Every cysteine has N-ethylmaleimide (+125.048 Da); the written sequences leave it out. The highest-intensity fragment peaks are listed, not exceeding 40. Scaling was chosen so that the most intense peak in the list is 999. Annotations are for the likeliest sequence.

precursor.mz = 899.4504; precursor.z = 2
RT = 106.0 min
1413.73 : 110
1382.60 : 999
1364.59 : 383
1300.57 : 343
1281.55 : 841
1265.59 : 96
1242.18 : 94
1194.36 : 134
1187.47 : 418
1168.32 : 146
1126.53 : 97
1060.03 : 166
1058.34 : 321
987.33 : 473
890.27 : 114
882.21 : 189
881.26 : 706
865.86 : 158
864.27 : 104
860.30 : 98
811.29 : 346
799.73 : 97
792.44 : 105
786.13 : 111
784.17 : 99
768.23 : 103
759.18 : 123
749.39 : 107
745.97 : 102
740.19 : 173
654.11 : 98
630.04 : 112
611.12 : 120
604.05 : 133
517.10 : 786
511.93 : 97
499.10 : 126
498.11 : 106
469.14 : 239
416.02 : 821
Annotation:
y_4 416.02
y_5 +T 517.10
y_6 +I 630.04
y_7 +E 759.18
y_8 +C 987.33
y_9 +A 1058.34
y_10 +E 1187.47
y_11 +L 1300.57
y_12 +I 1413.73
y_14++ +VA 792.44
b_5 498.11
b_6 +L 611.12
b_7 +E 740.19
b_8 +A 811.29
b_10 +CE 1168.32
b_11 +I 1281.55
b_12 +T 1382.60
y_5-H2O 499.10
b_12-H2O 1364.59
p-H2O++ 890.27
Rank 1: VDVAILEACEITPDGK (99%)
Mods: only the fixed ones | Precursor mass error: -0.2 ppm | Matched intensity: 70% | Cleavages seen: 10 of 15 | Order taken from the database: V1-D2, V3-A4, P13-K16

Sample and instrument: The protease used was trypsin. Which instrument and fragmentation? Orbitrap Fusion Lumos and CID. Fragment masses are of low resolution, good to about 0.5 m/z.